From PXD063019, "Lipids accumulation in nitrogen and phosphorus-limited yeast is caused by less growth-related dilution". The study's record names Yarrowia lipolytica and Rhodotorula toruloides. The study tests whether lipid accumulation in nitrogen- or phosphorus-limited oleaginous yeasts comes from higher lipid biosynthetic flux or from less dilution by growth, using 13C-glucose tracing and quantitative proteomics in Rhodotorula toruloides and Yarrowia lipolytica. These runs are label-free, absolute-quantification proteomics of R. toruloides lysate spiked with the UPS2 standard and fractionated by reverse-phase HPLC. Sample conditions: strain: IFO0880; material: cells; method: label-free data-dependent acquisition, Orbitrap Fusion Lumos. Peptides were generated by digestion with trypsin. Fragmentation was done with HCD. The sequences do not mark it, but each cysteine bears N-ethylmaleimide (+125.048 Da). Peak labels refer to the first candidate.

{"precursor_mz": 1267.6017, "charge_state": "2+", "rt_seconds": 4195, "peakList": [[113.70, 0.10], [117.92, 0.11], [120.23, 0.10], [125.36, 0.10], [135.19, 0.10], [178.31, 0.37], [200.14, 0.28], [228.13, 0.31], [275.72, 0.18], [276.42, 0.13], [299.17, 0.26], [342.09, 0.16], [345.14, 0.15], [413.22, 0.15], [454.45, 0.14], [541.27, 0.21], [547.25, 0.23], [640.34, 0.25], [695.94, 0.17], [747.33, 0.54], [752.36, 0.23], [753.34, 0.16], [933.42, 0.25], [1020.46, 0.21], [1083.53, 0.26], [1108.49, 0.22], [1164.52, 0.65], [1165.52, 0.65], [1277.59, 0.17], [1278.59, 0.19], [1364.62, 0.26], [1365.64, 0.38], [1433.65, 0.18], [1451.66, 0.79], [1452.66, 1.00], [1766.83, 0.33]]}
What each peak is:
- 200.14: a2
- 228.13: b2
- 299.17: b3
- 345.14: internal-ETN
- 541.27: b5
- 547.25: y4
- 640.34: b6
- 747.33: y6
- 933.42: y8
- 1020.46: y9
- 1083.53: b10
- 1164.52: y11
- 1165.52: y11 isotope
- 1277.59: y12
- 1278.59: y12 isotope
- 1364.62: y13
- 1433.65: y14-H2O
- 1451.66: y14
- 1452.66: y14 isotope
Sequence: NIAQNVETNVSSLGSSSVAETCAK (prob. 99%)
Modifications: only the fixed ones
Chemical formula: C103H172N30O42S
Intensity explained: 69%
Cleavages seen: 12 of 23
Source protein: Putative methyltransferase-domain containing protein (FGENESH: predicted gene_9.275, A0A0K3CJD4)
Organism: Rhodotorula toruloides
Neutral mass: 2533.189 Da
Order not fixed by the main ion series: N1-I2, Q4-N5, E7-V10, G14-S15, S17-V18, A19-E20, T21-K24